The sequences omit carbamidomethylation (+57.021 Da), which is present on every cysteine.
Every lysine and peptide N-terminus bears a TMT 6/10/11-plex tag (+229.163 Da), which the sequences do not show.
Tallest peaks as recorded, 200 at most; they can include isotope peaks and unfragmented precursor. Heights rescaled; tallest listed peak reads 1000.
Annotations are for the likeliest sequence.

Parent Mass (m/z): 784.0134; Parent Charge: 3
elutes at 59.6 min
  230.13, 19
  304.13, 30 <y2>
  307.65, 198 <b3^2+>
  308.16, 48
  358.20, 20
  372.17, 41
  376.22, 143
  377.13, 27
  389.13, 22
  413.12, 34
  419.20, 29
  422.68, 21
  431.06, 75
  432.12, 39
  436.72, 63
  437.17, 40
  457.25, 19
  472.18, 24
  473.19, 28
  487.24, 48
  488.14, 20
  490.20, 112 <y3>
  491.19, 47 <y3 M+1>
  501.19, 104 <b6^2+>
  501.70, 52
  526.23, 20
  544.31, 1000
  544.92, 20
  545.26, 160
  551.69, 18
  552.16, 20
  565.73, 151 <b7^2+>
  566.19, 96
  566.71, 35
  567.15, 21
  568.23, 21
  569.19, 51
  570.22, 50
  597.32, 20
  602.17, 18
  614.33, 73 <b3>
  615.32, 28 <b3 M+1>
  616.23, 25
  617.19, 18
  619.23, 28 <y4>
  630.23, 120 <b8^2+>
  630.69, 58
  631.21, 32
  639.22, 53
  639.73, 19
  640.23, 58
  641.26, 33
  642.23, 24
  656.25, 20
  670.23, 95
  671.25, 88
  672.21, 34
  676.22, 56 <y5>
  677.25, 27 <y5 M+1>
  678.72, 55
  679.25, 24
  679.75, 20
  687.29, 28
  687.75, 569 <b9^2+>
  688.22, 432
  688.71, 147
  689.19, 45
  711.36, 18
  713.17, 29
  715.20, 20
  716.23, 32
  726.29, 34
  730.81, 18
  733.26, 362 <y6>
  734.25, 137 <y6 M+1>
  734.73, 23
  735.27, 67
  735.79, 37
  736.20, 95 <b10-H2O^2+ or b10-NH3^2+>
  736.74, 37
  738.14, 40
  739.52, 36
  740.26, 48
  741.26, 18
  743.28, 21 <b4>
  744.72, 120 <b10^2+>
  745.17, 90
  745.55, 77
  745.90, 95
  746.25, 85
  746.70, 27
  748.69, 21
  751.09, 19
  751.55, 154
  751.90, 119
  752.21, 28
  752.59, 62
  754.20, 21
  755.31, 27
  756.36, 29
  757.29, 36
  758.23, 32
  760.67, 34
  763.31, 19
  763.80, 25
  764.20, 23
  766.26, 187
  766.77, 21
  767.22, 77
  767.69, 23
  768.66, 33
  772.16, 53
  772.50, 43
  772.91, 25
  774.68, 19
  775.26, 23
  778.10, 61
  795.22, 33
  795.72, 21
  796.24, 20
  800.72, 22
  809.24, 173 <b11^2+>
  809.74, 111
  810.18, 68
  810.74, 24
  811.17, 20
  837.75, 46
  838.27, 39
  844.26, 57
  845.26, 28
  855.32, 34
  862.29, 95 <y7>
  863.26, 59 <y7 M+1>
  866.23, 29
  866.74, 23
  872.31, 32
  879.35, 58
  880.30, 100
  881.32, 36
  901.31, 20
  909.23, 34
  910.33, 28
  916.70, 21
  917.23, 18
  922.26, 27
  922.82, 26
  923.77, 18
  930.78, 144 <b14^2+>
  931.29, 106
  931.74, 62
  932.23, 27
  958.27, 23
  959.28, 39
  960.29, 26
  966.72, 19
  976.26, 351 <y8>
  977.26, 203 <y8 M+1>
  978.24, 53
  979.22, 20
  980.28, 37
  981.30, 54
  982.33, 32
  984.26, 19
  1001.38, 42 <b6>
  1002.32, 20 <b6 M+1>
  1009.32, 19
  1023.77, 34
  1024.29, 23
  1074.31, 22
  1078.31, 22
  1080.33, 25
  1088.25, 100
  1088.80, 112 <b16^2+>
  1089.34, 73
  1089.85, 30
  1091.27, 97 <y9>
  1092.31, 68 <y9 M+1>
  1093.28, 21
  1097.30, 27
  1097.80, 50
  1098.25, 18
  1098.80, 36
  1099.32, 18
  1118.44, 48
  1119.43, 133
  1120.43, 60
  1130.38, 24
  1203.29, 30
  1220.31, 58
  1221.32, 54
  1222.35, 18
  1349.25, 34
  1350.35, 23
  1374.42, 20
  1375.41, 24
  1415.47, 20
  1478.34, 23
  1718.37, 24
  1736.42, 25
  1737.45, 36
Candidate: RLDEEEEEDNEGGEWER - 0.99
Modifications: only the fixed ones | Molecular formula: C93[13C]4H145N26[15N]O41 | Protein match: Eukaryotic translation initiation factor 3 subunit C-like protein (EIF3CL, B5ME19) | Order not shown by the fragments: R1-D3

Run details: Species in the dataset: Homo sapiens and Bos taurus. Sample details: strain: MM.1S; material: cells. Digest: trypsin. Measured on Orbitrap Fusion Lumos (CID). Low-resolution MS/MS; allow 0.5 m/z on fragment masses.